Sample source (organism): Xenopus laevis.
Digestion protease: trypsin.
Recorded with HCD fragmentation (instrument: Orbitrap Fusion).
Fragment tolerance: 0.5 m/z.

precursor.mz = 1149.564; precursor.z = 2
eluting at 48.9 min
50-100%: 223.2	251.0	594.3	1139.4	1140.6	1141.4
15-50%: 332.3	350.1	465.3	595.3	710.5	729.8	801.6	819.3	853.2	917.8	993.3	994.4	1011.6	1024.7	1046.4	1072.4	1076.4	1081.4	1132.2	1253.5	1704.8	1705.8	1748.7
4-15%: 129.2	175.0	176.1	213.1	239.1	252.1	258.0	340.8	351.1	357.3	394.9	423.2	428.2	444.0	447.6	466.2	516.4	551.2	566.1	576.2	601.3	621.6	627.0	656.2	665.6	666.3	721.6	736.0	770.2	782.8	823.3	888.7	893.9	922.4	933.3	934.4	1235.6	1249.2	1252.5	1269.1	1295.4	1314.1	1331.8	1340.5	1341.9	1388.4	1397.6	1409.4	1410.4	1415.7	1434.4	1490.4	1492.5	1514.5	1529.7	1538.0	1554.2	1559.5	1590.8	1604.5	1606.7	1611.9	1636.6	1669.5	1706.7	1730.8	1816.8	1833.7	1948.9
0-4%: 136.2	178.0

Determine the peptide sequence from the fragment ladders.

The precursor appears at m/z 1149.564 with charge 2+; its neutral mass is 2297.113 Da.

Series: y; read from: C-terminus; start: water plus a proton (19.018):
y 423.2: +404.2 = an unresolved gap
y 551.2: +128.0 = K/Q
y 666.3: +115.1 = D
y 1011.6: +345.3 = an unresolved gap
y 1139.4: +127.8 = K/Q
y 1252.5: +113.1 = L/I
y 1704.8: +452.3 = an unresolved gap
y 1833.7: +128.9 = E
y 1948.9: +115.2 = D
Delta mass, final y ion to intact peptide (MH+): 349.2 = possibly W + Y

For the b series, read from the N-terminus and start from a proton (1.007):
b2 251.0: +250.0 = possibly C + F, or C + M(+15.99), or H + L/I, or S + Y
b3 350.1: +99.1 = V
b4 465.3: +115.2 = D
b5 594.3: +129.0 = E
b7 819.3: +225.0 = possibly K/Q + P
b8 933.3: +114.0 = N
b9 1046.4: +113.1 = L/I
b 1415.7: +369.3 = an unresolved gap
b 1529.7: +114.0 = N

Between the cleavages of b 1415.7 and y 1011.6, by the precursor mass: 128.2 = K/Q
Between the cleavages of b 1529.7 and y 666.3, by the precursor mass: 103.1 = C

That gives [250.0 Da]VDE[225.0 Da]NLL(K/Q)(K/Q)NCD(K/Q)[404.2 Da]; these steps do not settle the rest. Read L as L or I.

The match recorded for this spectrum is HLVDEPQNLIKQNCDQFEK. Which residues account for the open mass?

250.0 Da is HL, whose residues add up to 250.143.
225.0 Da is PQ, whose residues add up to 225.111.
404.2 Da is FEK, whose residues add up to 404.206.
Calculated mass 2297.111 Da; observed 2297.113 Da.

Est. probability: 99%
Fragment annotation: [(423.2, "y3"), (551.2, "y4"), (666.3, "y5"), (1011.6, "y8"), (1139.4, "y9"), (1252.5, "y10"), (627.0, "y10(2+)"), (1704.8, "y14"), (853.2, "y14(2+)"), (1833.7, "y15"), (917.8, "y15(2+)"), (1948.9, "y16"), (1024.7, "y17(2+)"), (1081.4, "y18(2+)"), (251.0, "b2"), (350.1, "b3"), (465.3, "b4"), (594.3, "b5"), (819.3, "b7"), (933.3, "b8"), (1046.4, "b9"), (1415.7, "b12"), (1529.7, "b13"), (1076.4, "b18(2+)"), (258.0, "y2-H2O"), (993.3, "y8-H2O"), (994.4, "y8-NH3"), (1235.6, "y10-NH3"), (1590.8, "y13-NH3"), (1816.8, "y15-NH3"), (332.3, "b3-H2O"), (576.2, "b5-H2O"), (1397.6, "b12-H2O"), (1730.8, "b15-NH3"), (223.2, "a2"), (566.1, "a5"), (1140.6, "parent-H2O(2+)"), (351.1, "b3 isotope"), (466.2, "b4 isotope"), (595.3, "b5 isotope"), (1705.8, "y14 isotope")]